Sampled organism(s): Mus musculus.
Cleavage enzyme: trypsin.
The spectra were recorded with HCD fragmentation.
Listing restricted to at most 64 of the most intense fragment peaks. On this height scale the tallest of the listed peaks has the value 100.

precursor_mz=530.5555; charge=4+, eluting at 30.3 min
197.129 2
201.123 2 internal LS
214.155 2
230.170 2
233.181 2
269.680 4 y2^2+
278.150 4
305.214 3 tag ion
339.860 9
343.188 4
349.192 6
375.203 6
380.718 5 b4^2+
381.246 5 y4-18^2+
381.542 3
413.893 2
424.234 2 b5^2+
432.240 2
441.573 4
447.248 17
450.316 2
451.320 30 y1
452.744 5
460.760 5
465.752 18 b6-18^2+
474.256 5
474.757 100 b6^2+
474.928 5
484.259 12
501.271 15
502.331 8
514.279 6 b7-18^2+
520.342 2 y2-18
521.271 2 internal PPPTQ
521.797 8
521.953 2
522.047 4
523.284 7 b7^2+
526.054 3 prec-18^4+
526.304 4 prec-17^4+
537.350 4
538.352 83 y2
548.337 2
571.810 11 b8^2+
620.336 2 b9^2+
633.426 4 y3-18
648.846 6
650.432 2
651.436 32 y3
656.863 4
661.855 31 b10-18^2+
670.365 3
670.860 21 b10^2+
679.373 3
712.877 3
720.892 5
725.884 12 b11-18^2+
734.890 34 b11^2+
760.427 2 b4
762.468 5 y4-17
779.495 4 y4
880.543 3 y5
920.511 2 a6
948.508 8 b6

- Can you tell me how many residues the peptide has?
  It has 14 residues.

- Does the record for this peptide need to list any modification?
  Yes. To be listed: a TMTpro tag on the N-terminus, deamidation on N4 and a TMTpro tag on K14.

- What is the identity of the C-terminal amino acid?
  K, that is, lysine.

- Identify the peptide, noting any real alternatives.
  (+304.21)-RPSN(+0.98)STPPPTQLSK(+304.21) 0.95

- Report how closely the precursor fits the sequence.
  Taking 530.5555 as the calculated m/z, the error equals -0.1 ppm.

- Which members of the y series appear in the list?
  y1, y2, y3, y4 and y5.